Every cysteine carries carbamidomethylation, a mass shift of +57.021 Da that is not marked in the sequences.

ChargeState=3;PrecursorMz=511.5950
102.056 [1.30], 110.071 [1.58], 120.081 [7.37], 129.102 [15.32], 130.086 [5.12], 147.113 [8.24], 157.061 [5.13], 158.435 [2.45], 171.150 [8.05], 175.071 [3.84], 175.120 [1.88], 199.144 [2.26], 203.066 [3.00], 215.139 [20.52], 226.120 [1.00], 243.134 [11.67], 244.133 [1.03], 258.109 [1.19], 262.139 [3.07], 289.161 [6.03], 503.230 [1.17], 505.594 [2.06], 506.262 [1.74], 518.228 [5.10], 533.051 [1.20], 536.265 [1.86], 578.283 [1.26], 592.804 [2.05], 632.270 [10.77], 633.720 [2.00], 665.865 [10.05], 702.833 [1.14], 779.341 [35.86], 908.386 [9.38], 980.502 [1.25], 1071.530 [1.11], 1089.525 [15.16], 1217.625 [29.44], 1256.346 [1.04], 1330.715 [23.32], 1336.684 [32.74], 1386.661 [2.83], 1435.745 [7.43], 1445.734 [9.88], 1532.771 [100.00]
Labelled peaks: 102.056 is Imm-E, 129.102 is y1-18, 130.086 is y1-17, 147.113 is y1, 175.071 is a2, 203.066 is b2, 262.139 is y2, 505.594 is precursor-18^3, 536.265 is y8-18^2, 1071.530 is y8-18, 1089.525 is y8, 1217.625 is y9, 1330.715 is y10, 1386.661 is b11, 1445.734 is y11, 1532.771 is precursor
Candidate: SDIKEREWQVDK
Certainty: secure
PTMs: none; Intensity explained: 54%; Cleavages seen: 6 of 11; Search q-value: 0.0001; Protein: SsrA-binding protein (smpB, P0A834); Protein's organism: Escherichia coli; Observed mass: 1531.763 Da

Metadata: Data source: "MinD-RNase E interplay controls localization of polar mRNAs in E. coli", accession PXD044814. The sample under study is from Escherichia coli. Minicells purified and lysed; anti-GFP pull-down of MS2-GFP-bound mRNA-protein complexes; on-bead trypsin digestion, C18 stage tips; nano-UPLC (Easy-nLC1000) 240-min gradient on Q Exactive Plus, HCD; MaxQuant/Perseus analysis. Conditions of this sample: strain: chi1488 (minicell-producing); material: minicells (cell poles); extract: anti-GFP pull-down of MS2-GFP-bound RNA, on-bead tryptic digest. Peptides were produced with trypsin as the protease. Spectrometer: Q Exactive Plus. Fragment m/z values are singly charged equivalents where a charge could be assigned, and as recorded otherwise.